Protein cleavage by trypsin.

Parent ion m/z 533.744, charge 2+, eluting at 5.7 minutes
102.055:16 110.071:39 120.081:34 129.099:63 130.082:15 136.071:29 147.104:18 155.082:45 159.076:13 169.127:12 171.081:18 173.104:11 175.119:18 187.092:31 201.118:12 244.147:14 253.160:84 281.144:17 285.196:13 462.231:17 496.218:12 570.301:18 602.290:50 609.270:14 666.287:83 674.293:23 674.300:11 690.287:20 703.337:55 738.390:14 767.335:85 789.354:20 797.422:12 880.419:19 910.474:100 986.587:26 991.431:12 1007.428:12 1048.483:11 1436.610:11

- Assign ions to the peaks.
  175.119 y1, 462.231 y4, 609.270 y5, 666.287 y6, 767.335 y7, 880.419 y8, 602.290 y6-CH4SO, 703.337 y7-CH4SO, 159.076 a2, 102.055 immonium E

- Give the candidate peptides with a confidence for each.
  ADLTGM[+15.9949]SEAR, 0.99

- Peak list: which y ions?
  y1, y4, y5, y6, y7 and y8.